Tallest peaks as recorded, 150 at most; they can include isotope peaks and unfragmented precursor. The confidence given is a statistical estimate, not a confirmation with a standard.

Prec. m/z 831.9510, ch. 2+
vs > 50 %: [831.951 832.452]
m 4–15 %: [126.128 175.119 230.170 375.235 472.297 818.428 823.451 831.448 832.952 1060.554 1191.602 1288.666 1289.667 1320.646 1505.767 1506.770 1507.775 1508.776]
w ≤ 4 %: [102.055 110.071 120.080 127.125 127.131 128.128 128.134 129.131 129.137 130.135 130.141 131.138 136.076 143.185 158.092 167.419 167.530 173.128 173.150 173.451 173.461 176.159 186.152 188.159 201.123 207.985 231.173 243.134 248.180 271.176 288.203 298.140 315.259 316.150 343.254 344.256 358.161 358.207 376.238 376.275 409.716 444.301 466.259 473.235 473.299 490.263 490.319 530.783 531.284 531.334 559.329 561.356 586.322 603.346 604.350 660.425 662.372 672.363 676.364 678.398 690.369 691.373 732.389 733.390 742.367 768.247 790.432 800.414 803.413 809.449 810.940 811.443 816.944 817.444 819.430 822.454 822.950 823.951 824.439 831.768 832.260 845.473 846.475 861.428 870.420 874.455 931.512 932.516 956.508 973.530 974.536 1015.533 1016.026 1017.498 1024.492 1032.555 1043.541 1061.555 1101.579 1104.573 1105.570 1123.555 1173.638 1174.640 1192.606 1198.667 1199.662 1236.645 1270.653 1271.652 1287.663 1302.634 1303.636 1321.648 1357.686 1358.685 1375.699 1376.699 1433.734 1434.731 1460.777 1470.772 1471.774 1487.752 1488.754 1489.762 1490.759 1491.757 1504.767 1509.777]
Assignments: E immonium (102.055) | reporter ion (126.128) | reporter ion (127.125) | reporter ion (127.131) | reporter ion (128.128) | reporter ion (128.134) | reporter ion (129.131) | reporter ion (129.137) | reporter ion (130.135) | reporter ion (130.141) | reporter ion (131.138) | y1-NH3+ (158.092) | internal SL-CO (173.128) | y1+ (175.119) | internal SL (201.123) | tag ion (230.170) | tag ion 13C (231.173) | internal LE (243.134) | y2-NH3+ (271.176) | y2+ (288.203) | internal LDS-H2O (298.140) | a1+ (315.259) | internal LDS (316.150) | b1+ (343.254) | b1+ 13C (344.256) | internal ELD (358.161) | y3-NH3+ (358.207) | y3+ (375.235) | y3+ 13C (376.238) | a2+ (444.301) | b2+ (472.297) | y4-NH3+ (473.235) | b2+ 13C (473.299) | y4+ (490.263) | a3+ (531.334) | b3+ (559.329) | y5-NH3+ (586.322) | y5+ (603.346) | y5+ 13C (604.350) | a4+ (662.372) | b4-H2O+ (672.363) | b4+ (690.369) | b4+ 13C (691.373) | y6+ (732.389) | y6+ 13C (733.390) | a5+ (790.432) | b5-H2O+ (800.414) | b5+ (818.428) | b5+ 13C (819.430) | precursor-H2O++ (822.950) | precursor-H2O++ 13C (823.451) | precursor-H2O++ 13C2 (823.951) | precursor++ (831.951) | precursor++ 13C (832.452) | precursor++ 13C2 (832.952) | y7+ (845.473) | y7+ 13C (846.475) | b6+ (931.512) | b6+ 13C (932.516) | y8-NH3+ (956.508) | y8+ (973.530) | y8+ 13C (974.536) | a7+ (1032.555) | b7+ (1060.554) | b7+ 13C (1061.555) | y9+ (1104.573) | y9+ 13C (1105.570) | b8+ (1173.638) | b8+ 13C (1174.640) | y10+ (1191.602) | y10+ 13C (1192.606) | b9-H2O+ (1270.653) | b9-H2O+ 13C (1271.652) | b9+ (1288.666) | b9+ 13C (1289.667) | y11-H2O+ (1302.634) | y11-H2O+ 13C (1303.636) | y11+ (1320.646) | y11+ 13C (1321.648) | b10-H2O+ (1357.686) | b10-H2O+ 13C (1358.685) | b10+ (1375.699) | b10+ 13C (1376.699) | b11-H2O+ (1470.772) | b11-H2O+ 13C (1471.774)
Assignment: [TMT6plex]-LESMQLELDSLR
Estimated probability: 0.99
Mods: a TMT 6/10/11-plex tag on the N-terminus
Molecular formula: C68[13C]4H124N17[15N]O24S
Matched intensity: 83%
Cleavages seen: 11 of 11
Order not fixed by the main ion series: none
Probably mixed in: [TMT6plex]-QGGSQSSYVLQTEELVANK[TMT6plex] (3+), giving y1+ (376.275) | y2+ (490.319) | y3+ (561.356) | y4+ (660.425) | b7+ (861.428) | b8+ (1024.492) | b9+ (1123.555) | b10+ (1236.645)

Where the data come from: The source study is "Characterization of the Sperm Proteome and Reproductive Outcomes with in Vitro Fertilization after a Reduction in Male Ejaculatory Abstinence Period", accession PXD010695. The sample was taken from Homo sapiens. The study asks why semen from a short ejaculatory abstinence gives better sperm quality and IVF outcomes. Normal men gave a semen sample after 3–7 days of abstinence and a second one after 1–3 hours, and sperm proteomes and protein lysine modifications were compared between the two abstinence periods. Experimental condition: material: sperm from semen; clinical group: normal. Cleavage enzyme: trypsin. The instrument in this experiment was Orbitrap Fusion; ions were fragmented by HCD.